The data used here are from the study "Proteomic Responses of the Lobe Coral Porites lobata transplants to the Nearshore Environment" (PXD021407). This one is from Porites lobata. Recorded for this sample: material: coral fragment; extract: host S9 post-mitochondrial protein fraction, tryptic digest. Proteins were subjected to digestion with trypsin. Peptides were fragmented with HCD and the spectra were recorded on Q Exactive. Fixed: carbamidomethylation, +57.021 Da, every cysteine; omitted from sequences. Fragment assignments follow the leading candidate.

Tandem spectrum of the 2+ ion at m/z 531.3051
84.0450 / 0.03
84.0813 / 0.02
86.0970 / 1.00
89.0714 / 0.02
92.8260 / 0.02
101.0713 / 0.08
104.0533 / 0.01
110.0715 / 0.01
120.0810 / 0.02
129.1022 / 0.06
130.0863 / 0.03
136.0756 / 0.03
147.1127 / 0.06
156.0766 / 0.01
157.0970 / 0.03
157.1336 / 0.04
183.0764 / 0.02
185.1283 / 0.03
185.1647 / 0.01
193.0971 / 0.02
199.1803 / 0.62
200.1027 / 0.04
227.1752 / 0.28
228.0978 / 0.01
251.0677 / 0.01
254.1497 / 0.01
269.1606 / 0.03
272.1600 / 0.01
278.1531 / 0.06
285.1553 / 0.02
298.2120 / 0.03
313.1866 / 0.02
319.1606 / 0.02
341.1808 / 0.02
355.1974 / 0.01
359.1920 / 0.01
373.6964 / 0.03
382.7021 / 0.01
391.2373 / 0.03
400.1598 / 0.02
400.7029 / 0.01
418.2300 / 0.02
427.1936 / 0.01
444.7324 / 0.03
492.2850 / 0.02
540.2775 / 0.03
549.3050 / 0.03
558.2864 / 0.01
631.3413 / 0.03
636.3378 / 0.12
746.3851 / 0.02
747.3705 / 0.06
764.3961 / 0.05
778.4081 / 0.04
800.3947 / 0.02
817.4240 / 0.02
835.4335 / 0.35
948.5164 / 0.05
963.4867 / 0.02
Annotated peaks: 84.05 (immonium Q-NH3), 84.08 (immonium K-NH3), 86.10 (immonium L/I), 101.07 (immonium Q), 104.05 (immonium M), 129.10 (y1-H2O), 130.09 (y1-NH3), 147.11 (y1), 157.13 (internal LA-CO), 185.13 (internal LA), 199.18 (a2), 200.10 (internal AQ), 227.18 (b2), 254.15 (internal GTI-H2O), 272.16 (internal GTI), 278.15 (y2), 298.21 (b3), 313.19 (internal LAQ), 359.19 (internal SGTI), 373.70 (y7-H2O++), 382.70 (y7++), 391.24 (y3), 492.29 (y4), 549.31 (y5), 636.34 (y6), 746.39 (y7-H2O), 747.37 (y7-NH3), 764.40 (y7), 817.42 (y8-H2O), 835.43 (y8), 948.52 (y9)
Peptide: ILAQSGTIMK
Posterior probability: 0.99
Molecular formula: C46H84N12O14S | Error: +0.5 ppm | Matched intensity: 85% | Measured neutral mass: 1060.596 Da | Residues whose order the peaks leave open: none